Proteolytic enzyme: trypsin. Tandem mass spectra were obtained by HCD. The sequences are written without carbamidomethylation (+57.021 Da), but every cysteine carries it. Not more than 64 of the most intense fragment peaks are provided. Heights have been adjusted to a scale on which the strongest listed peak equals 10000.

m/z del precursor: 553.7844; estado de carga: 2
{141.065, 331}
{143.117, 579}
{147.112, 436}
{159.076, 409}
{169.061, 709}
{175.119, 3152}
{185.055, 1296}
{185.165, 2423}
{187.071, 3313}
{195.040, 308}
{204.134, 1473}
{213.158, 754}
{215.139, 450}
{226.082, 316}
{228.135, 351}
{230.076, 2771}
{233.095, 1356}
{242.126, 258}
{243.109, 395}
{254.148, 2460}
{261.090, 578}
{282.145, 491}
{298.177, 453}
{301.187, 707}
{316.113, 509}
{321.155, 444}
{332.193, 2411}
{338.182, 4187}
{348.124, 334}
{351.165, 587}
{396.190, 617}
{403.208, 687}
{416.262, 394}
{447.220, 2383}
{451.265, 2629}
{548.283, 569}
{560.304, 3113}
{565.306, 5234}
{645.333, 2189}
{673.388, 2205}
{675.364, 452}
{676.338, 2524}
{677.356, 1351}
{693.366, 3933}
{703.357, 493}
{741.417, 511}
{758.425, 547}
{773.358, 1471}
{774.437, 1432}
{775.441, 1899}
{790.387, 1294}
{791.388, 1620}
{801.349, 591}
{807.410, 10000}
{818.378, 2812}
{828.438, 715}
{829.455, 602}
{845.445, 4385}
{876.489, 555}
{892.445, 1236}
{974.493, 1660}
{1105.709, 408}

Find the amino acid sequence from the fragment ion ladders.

Precursor m/z = 553.7844, charge = 2+, neutral mass = 1105.554 Da.

y ladder, starting at 19.018 for water plus a proton, read from the C-terminus:
y1 175.119: +156.101 = R
y2 338.182: +163.063 = Y
y3 451.265: +113.083 = L/I
y4 565.306: +114.041 = N
y5 693.366: +128.060 = Q
y6 807.410: +114.044 = N
Delta (MH+ - last y): 299.15 = maybe L/I + W; order not shown

These steps get as far as <gap 299.15>NQNLYR, leaving the gaps open. L stands for leucine or isoleucine, which have the same mass.

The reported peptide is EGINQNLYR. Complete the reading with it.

EGI weighs 299.148, for the gap of 299.15.
The peptide's calculated mass is 1105.552 Da.

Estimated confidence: 99%
Assignments: a2 at 159.076 | b2-H2O at 169.061 | y1 at 175.119 | b2 at 187.071 | internal-IN at 228.135 | internal-NQ at 243.109 | b3-H2O at 282.145 | y2-NH3 at 321.155 | y2 at 338.182 | b4-H2O at 396.190 | y3 at 451.265 | y4-NH3 at 548.283 | y4 at 565.306 | y5-NH3 at 676.338 | y5 at 693.366 | y6-NH3 at 790.387 | y6 at 807.410